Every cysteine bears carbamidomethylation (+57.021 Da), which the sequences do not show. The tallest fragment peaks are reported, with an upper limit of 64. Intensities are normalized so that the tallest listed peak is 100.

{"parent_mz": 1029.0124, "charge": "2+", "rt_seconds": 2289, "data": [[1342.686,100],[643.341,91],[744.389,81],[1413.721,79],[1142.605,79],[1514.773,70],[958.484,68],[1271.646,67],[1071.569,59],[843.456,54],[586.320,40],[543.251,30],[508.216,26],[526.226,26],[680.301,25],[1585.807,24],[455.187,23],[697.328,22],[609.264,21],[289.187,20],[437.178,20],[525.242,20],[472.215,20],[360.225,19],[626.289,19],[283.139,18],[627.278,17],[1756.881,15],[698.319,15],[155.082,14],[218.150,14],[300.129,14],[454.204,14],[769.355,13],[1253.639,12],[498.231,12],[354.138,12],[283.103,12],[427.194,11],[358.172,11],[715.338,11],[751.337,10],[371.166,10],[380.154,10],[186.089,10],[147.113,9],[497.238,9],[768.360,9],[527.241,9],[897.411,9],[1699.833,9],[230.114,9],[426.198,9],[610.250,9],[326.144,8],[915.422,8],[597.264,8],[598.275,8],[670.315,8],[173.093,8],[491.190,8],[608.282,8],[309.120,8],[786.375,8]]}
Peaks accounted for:
147.113 y1
155.082 b2-H2O
173.093 b2
186.089 internal-QG
218.150 y2
230.114 internal-TQ
283.139 b3-H2O
289.187 y3
300.129 internal-QGN
358.172 b4
360.225 y4
371.166 internal-QGNA
454.204 b5-H2O
455.187 b5-NH3
472.215 b5
525.242 b6-H2O
526.226 b6-NH3
543.251 b6
586.320 y6
626.289 b7-H2O
627.278 b7-NH3
643.341 y7
697.328 b8-H2O
715.338 b8
744.389 y8
768.360 b9-H2O
769.355 b9-NH3
786.375 b9
843.456 y9
897.411 b10-H2O
915.422 b10
958.484 y10
1071.569 y11
1142.605 y12
1253.639 y13-H2O
1271.646 y13
1342.686 y14
1413.721 y15
1514.773 y16
1585.807 y17
1756.881 y19
Call: ATQGNATAAEALDVTGPEAAAK - 99%
Chemical formula: C85H141N25O34
Calculated monoisotopic mass: 2056.0073 Da
Mass error: +1.4 ppm
Share of listed intensity explained: 82%
Source protein: GH26 domain-containing protein (FRAAL5891, Q0RDF3)
Protein positions: 181-202
Protein's organism: Frankia alni
Neutral mass: 2056.010 Da

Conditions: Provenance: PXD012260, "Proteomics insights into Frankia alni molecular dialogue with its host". Species of origin: Frankia alni ACN14a. Proteomic profiling of the nitrogen-fixing actinobacterium Frankia alni ACN14a to define proteins involved in its molecular dialogue with its actinorhizal plant host. Sample details: strain: ACN14a. The protein sample was treated with trypsin for digestion. The mass spectrometer used for acquisition was Q Exactive.